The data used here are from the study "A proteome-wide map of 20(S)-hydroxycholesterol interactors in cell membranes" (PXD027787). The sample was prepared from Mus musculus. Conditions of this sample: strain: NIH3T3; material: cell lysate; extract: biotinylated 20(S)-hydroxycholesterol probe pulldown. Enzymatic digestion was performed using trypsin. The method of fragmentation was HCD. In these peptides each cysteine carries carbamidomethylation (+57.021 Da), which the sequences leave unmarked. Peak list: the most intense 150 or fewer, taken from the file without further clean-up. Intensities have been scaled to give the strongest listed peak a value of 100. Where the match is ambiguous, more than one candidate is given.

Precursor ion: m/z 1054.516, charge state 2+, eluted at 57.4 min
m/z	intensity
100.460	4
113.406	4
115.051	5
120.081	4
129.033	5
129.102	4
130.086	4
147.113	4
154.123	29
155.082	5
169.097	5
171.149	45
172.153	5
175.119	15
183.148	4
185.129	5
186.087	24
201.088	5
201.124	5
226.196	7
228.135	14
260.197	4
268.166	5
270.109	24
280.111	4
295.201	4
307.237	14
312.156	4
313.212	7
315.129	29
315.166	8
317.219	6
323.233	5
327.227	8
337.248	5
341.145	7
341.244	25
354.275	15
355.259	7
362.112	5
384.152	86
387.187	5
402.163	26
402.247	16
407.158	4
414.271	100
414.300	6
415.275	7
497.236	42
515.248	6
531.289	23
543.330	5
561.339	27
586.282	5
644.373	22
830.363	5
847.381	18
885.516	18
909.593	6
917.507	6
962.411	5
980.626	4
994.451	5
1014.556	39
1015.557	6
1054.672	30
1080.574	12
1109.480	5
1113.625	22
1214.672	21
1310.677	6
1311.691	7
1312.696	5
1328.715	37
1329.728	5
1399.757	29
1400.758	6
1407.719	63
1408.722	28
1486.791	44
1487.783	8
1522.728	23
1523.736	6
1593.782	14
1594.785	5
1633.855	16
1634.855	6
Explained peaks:
ion	m/z
y1	147.113
y2	260.197
y3	317.219
y4	414.271
y5	561.339
y8	917.507
y9	1080.574
y11	1310.677
y12	1407.719
y13	1522.728
y14	1593.782
b1	115.051
b2	186.087
b3	315.129
b4	402.163
b5	515.248
b6	586.282
y1-H2O	129.102
y1-NH3	130.086
b4-H2O	384.152
b5-H2O	497.236
int. PG	155.082
int. LA	185.129
int. AE	201.088
int. SL	201.124
int. NL	228.135
int. PGL	268.166
int. SLAD	387.187
int. YEN	407.158
imm F	120.081
y4 13C	415.275
y11 13C	1311.691
y11 13C2	1312.696
y12 13C	1408.722
y13 13C	1523.736
y14 13C	1594.785
First choice: [Carbamyl]-AAESLADPTEYENLFPGLK (prob. 0.90)
Mods: carbamylation on the N-terminus | Formula: C94H142N22O33 | Intensity explained: 47% | Bonds covered: 15 of 18 | Protein: Coatomer subunit beta' (Copb2, O55029) | Protein positions: 784-802